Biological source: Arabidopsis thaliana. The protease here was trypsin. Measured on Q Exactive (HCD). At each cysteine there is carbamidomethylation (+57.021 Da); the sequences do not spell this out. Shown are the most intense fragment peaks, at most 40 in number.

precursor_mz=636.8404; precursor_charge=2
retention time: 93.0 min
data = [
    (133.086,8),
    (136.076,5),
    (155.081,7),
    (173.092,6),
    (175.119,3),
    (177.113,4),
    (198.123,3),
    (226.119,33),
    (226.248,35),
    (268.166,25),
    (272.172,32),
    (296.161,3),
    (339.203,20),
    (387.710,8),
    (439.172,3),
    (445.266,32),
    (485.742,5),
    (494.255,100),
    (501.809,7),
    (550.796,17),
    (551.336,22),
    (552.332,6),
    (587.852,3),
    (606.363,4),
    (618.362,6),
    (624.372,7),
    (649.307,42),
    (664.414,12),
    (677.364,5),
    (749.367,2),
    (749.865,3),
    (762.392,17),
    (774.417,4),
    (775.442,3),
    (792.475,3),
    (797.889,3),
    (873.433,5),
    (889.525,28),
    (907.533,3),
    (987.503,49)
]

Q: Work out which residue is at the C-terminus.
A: Arginine (R)

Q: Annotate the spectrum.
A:
  494.26 y8++
  987.50 y8+
  649.31 y5+
  226.12 internal PQ
  272.17 y2+
  445.27 y8-H3PO4++
  889.53 y8-H3PO4+
  268.17 b3-H2O+
  339.20 internal LPQ
  762.39 y6+
  550.80 y9++
  664.41 y6-H3PO4+
  624.37 b6+
  155.08 b2-H2O+
  501.81 y9-H3PO4++
  173.09 b2+
  552.33 y10-H3PO4++
  485.74 y8-NH3++
  606.36 b6-H2O+
  175.12 y1+
  792.48 y7-H3PO4+
  439.17 y3+
  587.85 prec-H3PO4++
  198.12 internal PQ-CO

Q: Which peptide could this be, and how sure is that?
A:
  ATLPQLPLS[+79.9663]PR (confidence 99%)

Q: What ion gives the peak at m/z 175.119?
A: The peak at m/z 175.119 comes from y1+, that is, the last residue (R), charge 1+.